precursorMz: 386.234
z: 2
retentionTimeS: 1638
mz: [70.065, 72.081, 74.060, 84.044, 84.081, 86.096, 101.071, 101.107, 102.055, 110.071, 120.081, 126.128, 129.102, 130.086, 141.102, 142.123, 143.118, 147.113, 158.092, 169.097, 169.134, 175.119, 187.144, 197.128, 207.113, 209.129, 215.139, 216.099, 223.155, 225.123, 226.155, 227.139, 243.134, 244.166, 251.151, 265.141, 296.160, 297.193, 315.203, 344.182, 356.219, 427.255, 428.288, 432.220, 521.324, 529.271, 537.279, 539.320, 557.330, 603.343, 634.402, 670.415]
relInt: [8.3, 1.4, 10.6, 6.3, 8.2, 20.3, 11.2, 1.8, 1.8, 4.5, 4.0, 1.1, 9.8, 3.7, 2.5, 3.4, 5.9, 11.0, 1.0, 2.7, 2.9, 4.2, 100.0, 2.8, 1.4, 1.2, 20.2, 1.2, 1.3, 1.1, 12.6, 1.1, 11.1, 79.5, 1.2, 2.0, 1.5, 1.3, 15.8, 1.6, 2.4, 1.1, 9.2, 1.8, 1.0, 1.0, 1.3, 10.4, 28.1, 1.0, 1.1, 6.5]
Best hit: TLELAPK [99%]
Chemical formula: C35H62N8O11
Share of listed intensity explained: 87%
Bond coverage: 6 of 6
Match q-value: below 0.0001
Organism: Toxoplasma gondii
Precursor neutral mass: 770.453 Da
Fragment ions:
m/z 187.144: a2
m/z 244.166: y2
m/z 557.330: y5
m/z 86.096: immonium L/I
m/z 215.139: b2
m/z 315.203: y3
m/z 226.155: y2-H2O
m/z 243.134: int. LE
m/z 147.113: y1
m/z 74.060: a1
m/z 539.320: y5-H2O
m/z 129.102: y1-H2O
m/z 428.288: y4
m/z 70.065: immonium P
m/z 84.081: immonium K-NH3
m/z 670.415: y6
m/z 84.044: immonium E-H2O
m/z 130.086: y1-NH3
m/z 197.128: b2-H2O
m/z 169.097: int. AP
m/z 141.102: int. AP-CO
m/z 356.219: int. LEL
m/z 102.055: immonium E
m/z 101.107: immonium K
m/z 344.182: b3
m/z 297.193: y3-H2O
m/z 225.123: int. LE-H2O
m/z 427.255: int. LELA
m/z 227.139: y2-NH3

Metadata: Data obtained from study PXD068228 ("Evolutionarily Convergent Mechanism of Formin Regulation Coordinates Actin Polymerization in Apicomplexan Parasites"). The sample was obtained from Toxoplasma gondii ME49. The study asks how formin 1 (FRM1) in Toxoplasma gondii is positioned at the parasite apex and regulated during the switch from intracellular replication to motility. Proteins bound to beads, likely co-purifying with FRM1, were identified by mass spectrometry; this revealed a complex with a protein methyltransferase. Sample details: strain: ME49; extract: in-gel tryptic digest. Proteins were subjected to digestion with trypsin. Acquisition instrument: Orbitrap Eclipse.